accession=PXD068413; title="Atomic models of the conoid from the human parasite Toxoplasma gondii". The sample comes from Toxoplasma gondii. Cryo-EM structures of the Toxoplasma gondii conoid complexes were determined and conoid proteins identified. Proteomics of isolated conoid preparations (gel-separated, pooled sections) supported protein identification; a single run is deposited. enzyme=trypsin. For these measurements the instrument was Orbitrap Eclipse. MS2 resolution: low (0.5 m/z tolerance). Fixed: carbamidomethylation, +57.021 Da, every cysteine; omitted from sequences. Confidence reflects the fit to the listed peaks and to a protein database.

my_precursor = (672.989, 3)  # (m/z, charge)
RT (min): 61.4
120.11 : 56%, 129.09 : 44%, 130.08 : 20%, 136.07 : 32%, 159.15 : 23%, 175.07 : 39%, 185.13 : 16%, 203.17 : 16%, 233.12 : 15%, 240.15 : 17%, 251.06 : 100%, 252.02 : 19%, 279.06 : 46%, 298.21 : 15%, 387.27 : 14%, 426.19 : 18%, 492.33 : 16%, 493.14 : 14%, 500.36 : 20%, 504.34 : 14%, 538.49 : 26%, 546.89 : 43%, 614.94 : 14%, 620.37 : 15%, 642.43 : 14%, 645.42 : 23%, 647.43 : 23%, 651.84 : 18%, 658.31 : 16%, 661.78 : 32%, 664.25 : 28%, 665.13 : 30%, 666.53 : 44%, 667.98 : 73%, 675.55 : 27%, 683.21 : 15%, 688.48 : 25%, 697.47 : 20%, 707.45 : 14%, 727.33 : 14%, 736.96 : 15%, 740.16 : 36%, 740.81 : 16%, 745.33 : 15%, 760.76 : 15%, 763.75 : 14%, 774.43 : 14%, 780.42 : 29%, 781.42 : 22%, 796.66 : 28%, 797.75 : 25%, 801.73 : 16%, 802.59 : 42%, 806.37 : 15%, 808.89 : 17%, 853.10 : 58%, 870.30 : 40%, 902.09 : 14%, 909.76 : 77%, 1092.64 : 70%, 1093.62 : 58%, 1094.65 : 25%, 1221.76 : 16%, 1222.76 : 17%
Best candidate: DYFLEKEPSQCQAFVR
Est. probability: 0.99
Other possibilities: none found
PTMs: only the fixed ones; Monoisotopic mass: 2015.9411 Da; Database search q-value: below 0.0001; Protein: B-box zinc finger domain-containing protein (TGME49_271880, S8EYN4); Residues: 469-484; Taxon: Toxoplasma gondii; Measured neutral mass: 2015.945 Da
Peak identities: 175.07 = y1+ | 492.33 = y4+ | 620.37 = y5+ | 780.42 = y6+ | 1092.64 = y9+ | 546.89 = y9++ | 1221.76 = y10+ | 675.55 = y11++ | 740.16 = y12++ | 796.66 = y13++ | 870.30 = y14++ | 279.06 = b2+ | 426.19 = b3+ | 763.75 = b12++ | 251.06 = a2+ | 120.11 = immonium F | 136.07 = immonium Y | 1093.62 = y9+ M+1